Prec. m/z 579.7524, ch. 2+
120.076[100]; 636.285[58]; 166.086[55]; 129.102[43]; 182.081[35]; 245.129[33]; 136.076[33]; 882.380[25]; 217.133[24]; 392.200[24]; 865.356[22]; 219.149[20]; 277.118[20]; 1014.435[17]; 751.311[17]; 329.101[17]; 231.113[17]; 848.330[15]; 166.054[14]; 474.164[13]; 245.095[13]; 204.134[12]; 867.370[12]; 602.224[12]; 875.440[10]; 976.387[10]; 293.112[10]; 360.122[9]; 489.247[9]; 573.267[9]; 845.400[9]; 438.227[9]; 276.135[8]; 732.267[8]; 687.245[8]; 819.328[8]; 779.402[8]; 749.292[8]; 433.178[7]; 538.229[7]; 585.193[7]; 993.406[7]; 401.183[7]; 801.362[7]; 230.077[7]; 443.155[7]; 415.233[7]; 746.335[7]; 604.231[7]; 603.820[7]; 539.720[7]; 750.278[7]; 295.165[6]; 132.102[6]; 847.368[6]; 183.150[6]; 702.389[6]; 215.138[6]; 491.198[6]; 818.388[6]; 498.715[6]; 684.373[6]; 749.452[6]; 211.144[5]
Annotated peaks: 166.086 [y1]; 245.129 [b2]; 392.200 [b3]; 489.247 [b4]; 636.285 [b5]; 751.311 [b6]; 865.356 [b7]; 993.406 [b8]; 276.135 [y2-H2O]; 277.118 [y2-NH3]; 749.292 [y6-H2O]; 750.278 [y6-NH3]; 801.362 [b7-CH4SO]; 848.330 [b7-NH3]; 976.387 [b8-NH3]; 217.133 [a2]; 360.122 [internal PM[Oxidation]D]; 474.164 [internal PM[Oxidation]DN]; 602.224 [internal PM[Oxidation]DNQ]
Matches:
- FPFPM[Oxidation]DNQF 0.98
Mods: oxidation on M5 | Chemical formula: C55H71N11O15S | Share of listed intensity explained: 38% | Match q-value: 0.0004 | Source protein: DNA endonuclease RBBP8 (RBBP8, Q99708) | Location: 471-479 | Species: Homo sapiens | Measured neutral mass: 1157.490 Da

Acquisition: The sample material stems from Homo sapiens. Recorded for this sample: strain: C1R.B*35:01; material: B-lymphoblastoid cells; genotype: transfected with HLA-B*35:01; treatment: uninfected; extract: HLA class I peptides immunopurified with W6/32 antibody; fraction: pool 6. Note that the peptides were measured with no protease digestion. Data acquired on Q Exactive.